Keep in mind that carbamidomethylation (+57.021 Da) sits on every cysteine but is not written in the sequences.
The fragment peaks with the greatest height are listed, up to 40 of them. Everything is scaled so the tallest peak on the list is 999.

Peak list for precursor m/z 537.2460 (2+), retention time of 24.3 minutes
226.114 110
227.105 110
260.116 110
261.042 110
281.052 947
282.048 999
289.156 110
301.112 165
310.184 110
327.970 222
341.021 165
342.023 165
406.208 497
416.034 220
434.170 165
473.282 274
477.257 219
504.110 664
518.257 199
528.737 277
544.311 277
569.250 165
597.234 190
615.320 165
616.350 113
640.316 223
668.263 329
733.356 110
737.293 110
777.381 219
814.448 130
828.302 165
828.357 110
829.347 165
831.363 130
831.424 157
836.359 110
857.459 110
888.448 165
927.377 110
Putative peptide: [Gln->pyro-Glu]-QANHYACVK
Conf.: very high
Error: +1.3 ppm
Bonds covered: 6 of 8
Organism: Oncorhynchus mykiss
Neutral mass: 1072.477 Da
Residues whose order the peaks leave open: Q1-N3
Explained peaks: {"406.208": "y3 +CVK", "477.257": "y4 +A", "640.316": "y5 +Y", "777.381": "y6 +H", "434.170": "b4", "597.234": "b5 +Y", "828.302": "b7 +AC", "927.377": "b8 +V", "528.737": "precursor-NH3(2+)"}

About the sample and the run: Organism(s): Oncorhynchus mykiss. Sample conditions: material: posterior intestinal mucosa; treatment: mock exposure (sterile tryptic soya broth); time: 3 days post exposure; extract: FASP tryptic digest. The proteins had been digested by trypsin. Instrument = TripleTOF 5600.